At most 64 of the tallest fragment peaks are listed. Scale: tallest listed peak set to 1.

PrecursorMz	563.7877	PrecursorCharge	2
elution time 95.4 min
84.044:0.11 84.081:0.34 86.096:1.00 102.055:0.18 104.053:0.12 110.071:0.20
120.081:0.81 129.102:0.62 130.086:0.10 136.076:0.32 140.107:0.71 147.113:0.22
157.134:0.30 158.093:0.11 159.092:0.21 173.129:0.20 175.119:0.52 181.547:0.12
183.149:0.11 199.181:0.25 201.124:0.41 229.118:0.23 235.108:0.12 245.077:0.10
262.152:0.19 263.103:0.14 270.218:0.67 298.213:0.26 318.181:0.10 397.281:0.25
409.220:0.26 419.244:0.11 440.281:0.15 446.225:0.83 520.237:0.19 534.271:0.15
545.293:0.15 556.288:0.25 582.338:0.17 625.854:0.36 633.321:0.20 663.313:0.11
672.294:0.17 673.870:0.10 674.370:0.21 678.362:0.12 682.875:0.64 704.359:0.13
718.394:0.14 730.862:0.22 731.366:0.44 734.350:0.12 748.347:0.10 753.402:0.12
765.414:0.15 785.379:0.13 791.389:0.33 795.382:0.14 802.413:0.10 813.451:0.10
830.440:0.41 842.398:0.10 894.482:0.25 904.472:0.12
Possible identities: not identified

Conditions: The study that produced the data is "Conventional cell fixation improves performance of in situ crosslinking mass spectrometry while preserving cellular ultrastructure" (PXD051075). Species in the dataset: Escherichia coli and Homo sapiens. Conditions of this sample: strain: A549; material: cells; treatment: no fixation; dose: 1 mM labeling reagent; time: 30 min labeling; medium: Ham's F-12K with 10% FBS. Proteolytic enzyme: trypsin. Instrument: Orbitrap Eclipse, HCD.